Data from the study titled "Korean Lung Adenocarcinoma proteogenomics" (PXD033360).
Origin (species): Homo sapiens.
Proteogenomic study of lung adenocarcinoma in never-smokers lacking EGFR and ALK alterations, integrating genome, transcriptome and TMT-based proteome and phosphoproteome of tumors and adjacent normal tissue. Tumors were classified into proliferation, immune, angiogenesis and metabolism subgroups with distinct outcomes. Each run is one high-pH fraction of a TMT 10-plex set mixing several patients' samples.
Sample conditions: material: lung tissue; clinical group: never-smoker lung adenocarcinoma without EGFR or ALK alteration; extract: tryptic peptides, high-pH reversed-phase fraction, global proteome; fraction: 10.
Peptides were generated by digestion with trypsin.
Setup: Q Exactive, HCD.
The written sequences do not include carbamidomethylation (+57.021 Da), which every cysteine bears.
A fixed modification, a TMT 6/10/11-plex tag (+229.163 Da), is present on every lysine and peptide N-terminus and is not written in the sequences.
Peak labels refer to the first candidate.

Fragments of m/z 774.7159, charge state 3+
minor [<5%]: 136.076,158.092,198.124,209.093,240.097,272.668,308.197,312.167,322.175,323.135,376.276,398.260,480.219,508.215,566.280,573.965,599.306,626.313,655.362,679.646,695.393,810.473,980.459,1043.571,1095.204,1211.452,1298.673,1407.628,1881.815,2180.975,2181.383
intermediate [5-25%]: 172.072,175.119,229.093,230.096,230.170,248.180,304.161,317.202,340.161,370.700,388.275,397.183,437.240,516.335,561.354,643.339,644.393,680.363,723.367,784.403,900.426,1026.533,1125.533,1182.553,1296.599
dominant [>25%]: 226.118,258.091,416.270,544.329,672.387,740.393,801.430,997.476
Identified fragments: {"175.119": "y1", "304.161": "y2", "643.339": "y5", "322.175": "y5^2+", "740.393": "y6", "370.700": "y6^2+", "900.426": "y7", "997.476": "y8", "1125.533": "y10", "1182.553": "y11", "1296.599": "y12", "317.202": "b1", "416.270": "b2", "544.329": "b3", "672.387": "b4", "801.430": "b5", "1026.533": "b7", "158.092": "y1-17", "626.313": "y5-17", "723.367": "y6-17", "1407.628": "y13-17", "398.260": "b2-18", "655.362": "b4-17", "784.403": "b5-17", "388.275": "a2", "516.335": "a3", "644.393": "a4", "172.072": "NG internal", "198.124": "PQ-28 internal", "226.118": "PQ internal", "229.093": "NGG internal", "230.096": "PC-28 internal", "258.091": "PC internal", "308.197": "PPL internal", "340.161": "PQN internal", "397.183": "PQNG internal", "437.240": "PPLE internal", "566.280": "PPLEE internal", "230.170": "tag ion"}
ID: SVQQEPQNGGAPCPPLEER (near certain)
Modified residues: only the fixed ones
Molecular formula: C94[13C]4H157N28[15N]O34S
Theoretical neutral mass: 2321.1273 Da
Mass error: -0.6 ppm
Source protein: Somatomedin-B and thrombospondin type-1 domain-containing protein (SBSPON, Q8IVN8)
Neutral mass: 2321.126 Da
Order taken from the database: P6-Q7, G10-A11, P15-E17